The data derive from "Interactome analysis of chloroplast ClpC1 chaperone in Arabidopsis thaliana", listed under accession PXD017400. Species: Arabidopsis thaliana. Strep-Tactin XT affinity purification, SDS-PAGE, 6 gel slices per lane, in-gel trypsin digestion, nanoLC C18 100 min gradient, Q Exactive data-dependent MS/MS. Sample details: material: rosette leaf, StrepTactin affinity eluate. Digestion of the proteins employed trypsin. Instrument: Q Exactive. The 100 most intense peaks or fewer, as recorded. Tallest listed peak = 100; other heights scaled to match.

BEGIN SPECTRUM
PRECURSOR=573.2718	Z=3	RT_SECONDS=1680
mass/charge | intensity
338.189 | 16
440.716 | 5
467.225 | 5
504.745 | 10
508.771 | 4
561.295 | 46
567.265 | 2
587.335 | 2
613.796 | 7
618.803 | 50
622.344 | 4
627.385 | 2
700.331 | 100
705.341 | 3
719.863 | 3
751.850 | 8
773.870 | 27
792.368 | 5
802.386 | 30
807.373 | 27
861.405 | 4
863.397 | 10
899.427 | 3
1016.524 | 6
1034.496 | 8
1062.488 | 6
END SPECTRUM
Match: NGFYDLQAARDEYR
Match probability: 99%
Mods: none
Theoretical neutral mass: 1716.7856 Da
Explained intensity: 78%
Order not shown by the fragments: A8-D11, Y13-R14
Peak assignments: y2 338.19, y7^2 440.72, y3 467.23, y8^2 504.75, y9^2 561.30, precursor-18^3 567.27, y10^2 618.80, y11^2 700.33, y12^2 773.87, y6-17 792.37, y13^2 802.39, y7-17 863.40